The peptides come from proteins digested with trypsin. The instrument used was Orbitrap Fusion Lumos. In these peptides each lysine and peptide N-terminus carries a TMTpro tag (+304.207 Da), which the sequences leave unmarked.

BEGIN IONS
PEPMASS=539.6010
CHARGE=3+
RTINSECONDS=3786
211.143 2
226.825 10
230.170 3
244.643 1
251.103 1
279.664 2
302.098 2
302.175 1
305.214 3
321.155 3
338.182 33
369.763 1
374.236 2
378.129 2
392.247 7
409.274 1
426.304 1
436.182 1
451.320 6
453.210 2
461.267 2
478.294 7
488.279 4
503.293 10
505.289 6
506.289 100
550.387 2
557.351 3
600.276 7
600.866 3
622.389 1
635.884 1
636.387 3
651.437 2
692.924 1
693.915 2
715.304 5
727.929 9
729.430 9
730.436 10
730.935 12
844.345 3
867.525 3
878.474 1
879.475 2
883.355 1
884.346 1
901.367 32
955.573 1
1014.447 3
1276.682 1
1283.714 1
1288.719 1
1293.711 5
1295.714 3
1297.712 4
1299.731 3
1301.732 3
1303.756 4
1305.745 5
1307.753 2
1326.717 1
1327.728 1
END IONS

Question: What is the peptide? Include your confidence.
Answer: SNPLGEDFDYR
Probability correct: 99%

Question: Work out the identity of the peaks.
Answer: 338.18 -> y2 +YR, 453.21 -> y3 +D, 600.28 -> y4 +F, 715.30 -> y5 +D, 844.35 -> y6 +E, 901.37 -> y7 +G, 1014.45 -> y8 +L, 392.25 -> b1 +S, 506.29 -> b2 +N, 321.16 -> y2-17, 436.18 -> y3-17, 883.36 -> y7-18, 884.35 -> y7-17, 488.28 -> b2-18, 478.29 -> a2, 211.14 -> internal PL, 302.10 -> internal GED, 378.13 -> internal DFD, 305.21 -> cleaved tag

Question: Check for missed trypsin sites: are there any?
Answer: Missed cleavages: none.

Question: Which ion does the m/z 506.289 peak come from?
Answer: The ion observed at m/z 506.289 is b2. It represents the first 2 residues (SN), charge 1+.